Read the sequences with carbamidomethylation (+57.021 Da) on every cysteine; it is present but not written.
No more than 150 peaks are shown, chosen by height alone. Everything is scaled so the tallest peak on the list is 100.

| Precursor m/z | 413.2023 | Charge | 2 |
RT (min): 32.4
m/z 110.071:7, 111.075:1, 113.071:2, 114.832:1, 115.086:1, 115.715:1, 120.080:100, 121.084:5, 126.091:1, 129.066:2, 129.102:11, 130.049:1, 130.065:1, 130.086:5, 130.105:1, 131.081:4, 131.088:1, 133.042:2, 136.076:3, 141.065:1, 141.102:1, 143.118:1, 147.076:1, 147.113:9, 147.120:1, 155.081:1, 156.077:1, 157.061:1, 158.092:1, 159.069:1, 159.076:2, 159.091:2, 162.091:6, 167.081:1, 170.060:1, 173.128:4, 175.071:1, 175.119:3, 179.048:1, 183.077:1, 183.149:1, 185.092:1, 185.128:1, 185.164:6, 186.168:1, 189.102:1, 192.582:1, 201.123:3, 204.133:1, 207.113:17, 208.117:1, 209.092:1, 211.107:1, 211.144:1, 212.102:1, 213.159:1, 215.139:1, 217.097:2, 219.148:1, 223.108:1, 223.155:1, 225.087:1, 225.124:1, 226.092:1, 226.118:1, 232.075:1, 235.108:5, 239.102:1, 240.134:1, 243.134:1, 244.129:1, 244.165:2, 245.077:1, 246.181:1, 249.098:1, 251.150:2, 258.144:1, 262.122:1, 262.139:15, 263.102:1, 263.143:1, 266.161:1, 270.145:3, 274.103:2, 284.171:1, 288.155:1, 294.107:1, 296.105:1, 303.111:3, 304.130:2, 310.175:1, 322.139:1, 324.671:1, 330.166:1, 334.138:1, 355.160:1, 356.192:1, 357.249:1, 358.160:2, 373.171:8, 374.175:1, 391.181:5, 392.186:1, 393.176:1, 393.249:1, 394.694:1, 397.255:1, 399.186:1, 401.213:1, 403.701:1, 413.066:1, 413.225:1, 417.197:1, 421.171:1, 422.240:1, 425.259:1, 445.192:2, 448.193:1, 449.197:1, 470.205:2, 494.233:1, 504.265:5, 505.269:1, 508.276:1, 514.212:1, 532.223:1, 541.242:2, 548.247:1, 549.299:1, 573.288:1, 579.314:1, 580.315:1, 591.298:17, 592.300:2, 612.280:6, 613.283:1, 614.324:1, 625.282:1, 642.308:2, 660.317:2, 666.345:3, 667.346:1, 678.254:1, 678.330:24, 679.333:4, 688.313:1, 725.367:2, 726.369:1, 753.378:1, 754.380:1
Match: FSSLEDK
Probability: 0.99
Formula: C36H56N8O14 | Calculated monoisotopic mass: 824.3916 Da | Precursor error: -1.9 ppm | Share of listed intensity explained: 69% | Measured neutral mass: 824.390 Da | Residues the ladder does not order: none
What each peak is:
  120.080 Imm-F
  678.330 y6
  207.113 a2
  591.298 y5
  262.139 y2
  129.102 y1-18
  147.113 y1
  373.171 y3-18
  121.084 Imm-F M+1
  235.108 b2
  391.181 y3
  130.086 y1-17
  504.265 y4
  173.128 int(SL-28)
  679.333 y6 M+1
  270.145 int(SSL-18)
  201.123 int(SL)
  217.097 b2-18
  592.300 y5 M+1
  660.317 y6-18
  304.130 b3-18
  445.192 int(SLED)
  358.160 int(LED)
  243.134 int(LE)
  288.155 int(SSL)
  175.071 int(SS)
  244.129 y2-18
  330.166 int(SLE)
  263.143 y2 M+1
  573.288 y5-18
  147.076 int(SS-28)
  245.077 int(ED)
  417.197 int(SSLE)
  208.117 a2 M+1
  374.175 y3-18 M+1
  392.186 y3 M+1
  215.139 int(LE-28)
  131.088 y1-17 M+1
  157.061 int(SS-18)
  505.269 y4 M+1
  322.139 b3
  225.124 int(LE-18)

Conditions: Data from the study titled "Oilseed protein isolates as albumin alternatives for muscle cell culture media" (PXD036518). Sample details: organism: Brassica napus; material: rapeseed protein isolate; extract: alkaline extraction, acid precipitation, soluble at pH 7.2, ultrafiltration 3 kDa. Enzyme: trypsin. Spectra were recorded on Orbitrap Exploris 480 using HCD fragmentation.